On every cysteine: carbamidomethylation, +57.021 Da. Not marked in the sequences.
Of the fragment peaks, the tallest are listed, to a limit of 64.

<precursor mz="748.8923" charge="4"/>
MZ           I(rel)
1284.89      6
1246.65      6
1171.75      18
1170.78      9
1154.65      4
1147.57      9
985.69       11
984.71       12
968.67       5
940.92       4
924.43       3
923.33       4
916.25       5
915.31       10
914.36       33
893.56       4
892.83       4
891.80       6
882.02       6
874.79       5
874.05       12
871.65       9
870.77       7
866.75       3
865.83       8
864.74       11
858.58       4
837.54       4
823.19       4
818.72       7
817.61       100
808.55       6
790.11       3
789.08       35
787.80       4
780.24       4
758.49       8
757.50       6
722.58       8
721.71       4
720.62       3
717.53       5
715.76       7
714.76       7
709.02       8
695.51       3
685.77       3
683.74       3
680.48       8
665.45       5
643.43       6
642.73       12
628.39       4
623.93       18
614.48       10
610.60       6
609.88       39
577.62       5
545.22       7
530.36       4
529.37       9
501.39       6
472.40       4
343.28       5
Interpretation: EQSDWASDVEVLGPLRPGGVAGSALVQVR (prob. 0.90)
Mods: none; Molecular formula: C130H210N38O43; Calculated mass: 2991.5414 Da; Precursor mass error: -0.4 ppm; Matched intensity: 33%; Backbone bonds with an ion: 8 of 28; Precursor neutral mass: 2991.540 Da; Order not fixed by the main ion series: E1-E10, L15-S23, V26-R29
Peak identities:
817.61 y17 2+
789.08 y16 2+
623.93 b11 2+
874.05 y18 2+
614.48 y5
1147.57 b10
757.50 b14 2+
501.39 y4
1154.65 b23 2+

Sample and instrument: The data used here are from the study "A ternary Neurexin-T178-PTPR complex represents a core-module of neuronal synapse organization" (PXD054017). The study covers Mus musculus and Rattus norvegicus. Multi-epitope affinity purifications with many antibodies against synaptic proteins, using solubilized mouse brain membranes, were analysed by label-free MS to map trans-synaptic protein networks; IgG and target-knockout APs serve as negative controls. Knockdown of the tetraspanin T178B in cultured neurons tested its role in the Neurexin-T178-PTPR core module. Sample details: material: brain membrane fraction; genotype: NRX3 knockout; treatment: affinity purification with anti-NRX3; method: Orbitrap Elite, CID top10. Protease used: trypsin. Precursors were fragmented using CID. Fragments were measured at unit resolution, so match them within 0.5 m/z.